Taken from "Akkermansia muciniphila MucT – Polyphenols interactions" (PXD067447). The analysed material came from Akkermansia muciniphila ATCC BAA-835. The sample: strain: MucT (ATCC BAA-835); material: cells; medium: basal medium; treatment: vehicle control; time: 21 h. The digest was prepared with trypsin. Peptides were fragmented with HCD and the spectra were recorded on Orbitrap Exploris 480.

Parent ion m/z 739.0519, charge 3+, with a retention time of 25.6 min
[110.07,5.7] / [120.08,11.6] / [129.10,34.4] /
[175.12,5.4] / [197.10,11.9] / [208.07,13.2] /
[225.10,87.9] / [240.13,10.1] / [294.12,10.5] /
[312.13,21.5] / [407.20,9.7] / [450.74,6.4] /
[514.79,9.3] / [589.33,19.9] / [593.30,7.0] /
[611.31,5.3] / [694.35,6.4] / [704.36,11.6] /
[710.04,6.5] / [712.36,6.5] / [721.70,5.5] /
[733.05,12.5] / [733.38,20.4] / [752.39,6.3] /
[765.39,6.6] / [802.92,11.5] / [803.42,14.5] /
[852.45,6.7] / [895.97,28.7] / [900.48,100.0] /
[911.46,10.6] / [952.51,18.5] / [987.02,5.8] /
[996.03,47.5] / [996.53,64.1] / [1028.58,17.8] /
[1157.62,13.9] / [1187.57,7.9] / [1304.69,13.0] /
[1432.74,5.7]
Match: SHSISVTAQFEKPVDLETAR
Match confidence: almost certain
Could also be: none in contention
Elemental formula: C96H155N27O33 | Cleavages seen: 16 of 19 | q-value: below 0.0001 | Organism: Akkermansia muciniphila | Measured neutral mass: 2214.134 Da | Order not shown by the fragments: L16-A19
Ions assigned: 900.48 (y(8)); 225.10 (b(2)); 996.53 (y(18)++ iso1); 996.03 (y(18)++); 895.97 (y(16)++); 312.13 (b(3)); 733.38 (precursor-NH3+++); 589.33 (y(5)); 952.51 (y(17)++); 1028.58 (y(9)); 803.42 (y(7)); 1157.62 (y(10)); 1304.69 (y(11)); 733.05 (precursor-H2O+++); 197.10 (a(2)); 120.08 (imm F); 704.36 (y(6)); 802.92 (y(14)++); 911.46 (b(9)); 294.12 (b(3)-H2O); 407.20 (b(4)-H2O); 514.79 (y(9)++); 1187.57 (b(11)); 593.30 (b(6)-H2O); 852.45 (y(15)++); 765.39 (b(8)-H2O); 712.36 (b(7)); 710.04 (y(19)+++); 450.74 (y(8)++); 694.35 (b(7)-H2O); 752.39 (y(13)++); 987.02 (y(18)-H2O++); 110.07 (imm H); 1432.74 (y(12)); 175.12 (y(1)); 611.31 (b(6))